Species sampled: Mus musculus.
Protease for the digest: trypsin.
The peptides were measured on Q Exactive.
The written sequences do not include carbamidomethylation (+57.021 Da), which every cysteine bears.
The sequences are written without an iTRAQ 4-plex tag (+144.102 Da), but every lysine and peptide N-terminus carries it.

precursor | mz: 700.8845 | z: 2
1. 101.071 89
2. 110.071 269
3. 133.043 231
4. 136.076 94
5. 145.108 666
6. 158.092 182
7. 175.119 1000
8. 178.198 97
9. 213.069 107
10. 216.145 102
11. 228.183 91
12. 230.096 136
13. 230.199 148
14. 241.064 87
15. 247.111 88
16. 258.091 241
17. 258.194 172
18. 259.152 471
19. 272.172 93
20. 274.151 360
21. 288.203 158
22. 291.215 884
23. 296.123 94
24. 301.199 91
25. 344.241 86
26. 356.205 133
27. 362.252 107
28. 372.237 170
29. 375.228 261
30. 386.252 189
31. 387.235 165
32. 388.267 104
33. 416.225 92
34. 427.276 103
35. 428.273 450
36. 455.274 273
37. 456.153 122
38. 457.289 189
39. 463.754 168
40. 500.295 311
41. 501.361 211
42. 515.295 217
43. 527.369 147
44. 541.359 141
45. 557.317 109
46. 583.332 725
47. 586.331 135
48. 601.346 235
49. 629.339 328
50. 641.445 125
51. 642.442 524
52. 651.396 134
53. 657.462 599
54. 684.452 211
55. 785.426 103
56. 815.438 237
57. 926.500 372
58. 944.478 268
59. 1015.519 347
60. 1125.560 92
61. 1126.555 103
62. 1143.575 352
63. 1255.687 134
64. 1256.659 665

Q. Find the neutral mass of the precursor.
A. 1399.754 Da, which is the difference m/z − 1.00728 multiplied by 2.

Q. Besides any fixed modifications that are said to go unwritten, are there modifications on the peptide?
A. No, none.

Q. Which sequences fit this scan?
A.
1) LQAEAQAQELR, probability 0.99

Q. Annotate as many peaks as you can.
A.
| m/z | ion |
|---|---|
| 101.071 | Q immonium |
| 145.108 | tag ion |
| 158.092 | y1-NH3 |
| 175.119 | y1 |
| 230.199 | a1 |
| 258.194 | b1 |
| 288.203 | y2 |
| 386.252 | b2 |
| 457.289 | b3 |
| 586.331 | b4 |
| 785.426 | b6 |
| 815.438 | y7 |
| 944.478 | y8 |
| 1015.519 | y9 |
| 1125.560 | y10-H2O |
| 1126.555 | y10-NH3 |
| 1143.575 | y10 |

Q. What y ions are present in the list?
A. y1, y2, y7, y8, y9 and y10.

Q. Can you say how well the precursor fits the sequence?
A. By calculation the m/z is 700.8843, which means an error of +0.2 ppm.

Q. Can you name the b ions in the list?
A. b1, b2, b3, b4 and b6.

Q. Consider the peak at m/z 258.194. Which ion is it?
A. The annotation at m/z 258.194 is b1, which stands for the first residue (L), charge 1+.